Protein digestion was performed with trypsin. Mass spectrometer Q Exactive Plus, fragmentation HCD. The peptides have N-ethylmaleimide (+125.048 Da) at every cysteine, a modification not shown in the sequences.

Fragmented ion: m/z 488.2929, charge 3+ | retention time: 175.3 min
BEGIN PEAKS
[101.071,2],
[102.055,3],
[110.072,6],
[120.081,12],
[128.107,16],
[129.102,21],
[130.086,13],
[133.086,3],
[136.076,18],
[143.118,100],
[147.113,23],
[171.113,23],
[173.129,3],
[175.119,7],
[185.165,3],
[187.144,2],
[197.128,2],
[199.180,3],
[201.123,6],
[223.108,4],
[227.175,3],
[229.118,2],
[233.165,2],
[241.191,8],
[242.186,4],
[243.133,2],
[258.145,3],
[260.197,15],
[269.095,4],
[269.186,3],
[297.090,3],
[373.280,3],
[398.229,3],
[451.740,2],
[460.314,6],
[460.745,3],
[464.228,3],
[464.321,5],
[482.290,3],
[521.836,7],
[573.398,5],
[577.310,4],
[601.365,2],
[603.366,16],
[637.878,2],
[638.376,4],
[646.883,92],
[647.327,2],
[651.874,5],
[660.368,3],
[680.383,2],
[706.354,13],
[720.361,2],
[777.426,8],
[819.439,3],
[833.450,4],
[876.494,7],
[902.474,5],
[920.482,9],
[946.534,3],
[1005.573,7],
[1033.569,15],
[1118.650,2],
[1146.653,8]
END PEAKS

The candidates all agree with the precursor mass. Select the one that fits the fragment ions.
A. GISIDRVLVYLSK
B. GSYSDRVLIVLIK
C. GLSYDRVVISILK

C, which is GLSYDRVVISILK. Match counts for b and y ions: 5 for A, 4 for B and 12 for C.

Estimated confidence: secure
Interpreted peaks: 129.102 -> y1-H2O | 130.086 -> y1-NH3 | 136.076 -> Y immonium | 143.118 -> a2 | 147.113 -> y1 | 171.113 -> b2 | 173.129 -> int. LS-CO | 187.144 -> y3 2+ | 199.180 -> int. IL-CO | 201.123 -> int. LS | 227.175 -> int. IL | 242.186 -> y2-H2O | 258.145 -> b3 | 260.197 -> y2 | 373.280 -> y3 | 460.314 -> y4 | 464.321 -> y8 2+ | 482.290 -> parent-H2O 3+ | 521.836 -> y9 2+ | 573.398 -> y5 | 603.366 -> y10 2+ | 637.878 -> y11-H2O 2+ | 646.883 -> y11 2+